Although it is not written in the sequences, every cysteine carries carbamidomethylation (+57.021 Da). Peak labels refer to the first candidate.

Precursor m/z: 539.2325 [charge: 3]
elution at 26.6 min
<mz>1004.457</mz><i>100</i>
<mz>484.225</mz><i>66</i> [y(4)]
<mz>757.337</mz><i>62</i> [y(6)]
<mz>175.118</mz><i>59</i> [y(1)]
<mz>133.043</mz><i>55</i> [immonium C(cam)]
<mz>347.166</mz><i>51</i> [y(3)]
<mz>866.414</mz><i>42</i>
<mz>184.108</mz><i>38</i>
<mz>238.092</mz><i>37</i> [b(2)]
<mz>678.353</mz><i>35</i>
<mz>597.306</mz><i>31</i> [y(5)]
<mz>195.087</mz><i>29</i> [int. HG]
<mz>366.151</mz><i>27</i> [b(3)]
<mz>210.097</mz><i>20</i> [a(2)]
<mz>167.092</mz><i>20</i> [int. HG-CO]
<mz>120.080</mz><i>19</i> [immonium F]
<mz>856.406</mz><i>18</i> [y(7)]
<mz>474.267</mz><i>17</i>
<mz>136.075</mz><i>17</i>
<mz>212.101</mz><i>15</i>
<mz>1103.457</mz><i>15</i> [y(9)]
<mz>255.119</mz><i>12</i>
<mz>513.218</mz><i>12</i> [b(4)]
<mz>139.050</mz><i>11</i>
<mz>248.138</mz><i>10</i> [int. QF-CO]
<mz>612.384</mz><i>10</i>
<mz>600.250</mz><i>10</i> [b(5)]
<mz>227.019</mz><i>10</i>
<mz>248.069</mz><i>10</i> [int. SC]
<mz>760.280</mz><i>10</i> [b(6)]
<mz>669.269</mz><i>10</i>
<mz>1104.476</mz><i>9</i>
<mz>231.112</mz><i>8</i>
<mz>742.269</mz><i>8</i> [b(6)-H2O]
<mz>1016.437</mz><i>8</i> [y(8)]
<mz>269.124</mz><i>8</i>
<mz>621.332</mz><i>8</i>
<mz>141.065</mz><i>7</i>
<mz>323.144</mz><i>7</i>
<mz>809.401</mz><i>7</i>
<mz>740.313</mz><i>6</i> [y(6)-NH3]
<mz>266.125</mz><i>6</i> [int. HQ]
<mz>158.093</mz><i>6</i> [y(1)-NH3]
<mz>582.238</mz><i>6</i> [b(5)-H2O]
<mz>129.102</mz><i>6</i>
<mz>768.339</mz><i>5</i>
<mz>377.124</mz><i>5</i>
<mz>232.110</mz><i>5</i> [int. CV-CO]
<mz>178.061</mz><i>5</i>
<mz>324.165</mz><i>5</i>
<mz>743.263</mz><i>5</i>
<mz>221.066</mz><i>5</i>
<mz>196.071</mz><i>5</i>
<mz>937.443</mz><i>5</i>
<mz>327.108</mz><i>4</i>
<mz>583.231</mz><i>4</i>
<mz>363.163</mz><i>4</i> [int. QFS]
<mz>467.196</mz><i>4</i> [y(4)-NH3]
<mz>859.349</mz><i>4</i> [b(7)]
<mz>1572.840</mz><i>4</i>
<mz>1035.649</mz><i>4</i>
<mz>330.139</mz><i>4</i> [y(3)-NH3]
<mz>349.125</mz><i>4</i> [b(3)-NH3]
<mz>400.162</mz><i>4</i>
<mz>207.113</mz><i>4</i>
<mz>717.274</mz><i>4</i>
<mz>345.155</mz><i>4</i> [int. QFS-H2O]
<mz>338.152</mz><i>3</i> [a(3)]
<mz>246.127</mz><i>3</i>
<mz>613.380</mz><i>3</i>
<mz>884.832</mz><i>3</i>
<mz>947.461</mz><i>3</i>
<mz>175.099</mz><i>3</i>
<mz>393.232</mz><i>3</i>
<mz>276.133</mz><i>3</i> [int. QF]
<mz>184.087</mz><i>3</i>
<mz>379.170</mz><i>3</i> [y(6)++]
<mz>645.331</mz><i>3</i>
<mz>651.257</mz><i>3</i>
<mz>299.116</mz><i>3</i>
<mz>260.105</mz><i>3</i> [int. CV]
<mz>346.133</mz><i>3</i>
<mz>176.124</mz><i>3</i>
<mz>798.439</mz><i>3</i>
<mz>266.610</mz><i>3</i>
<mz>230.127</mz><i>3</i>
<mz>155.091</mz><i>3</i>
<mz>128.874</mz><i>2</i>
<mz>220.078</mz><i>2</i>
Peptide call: [Carbamyl]-GHQFSCVCLHGDR
ID confidence: 0.85
Formula: C65H98N24O21S2 | Calculated monoisotopic mass: 1614.6780 Da | Precursor mass error: -1.4 ppm | Intensity explained: 56% | Backbone bonds with an ion: 10 of 12 | Order taken from the database: G1-H2, G11-D12

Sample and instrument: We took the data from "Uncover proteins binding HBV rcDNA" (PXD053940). Sampled organism(s): Homo sapiens. The sample: strain: HepG2-NTCP-K7; material: cell extract; time: 5 min; extract: streptavidin bead pull-down, urea elution. The digestion used trypsin. These are HCD spectra acquired on Orbitrap Exploris 480.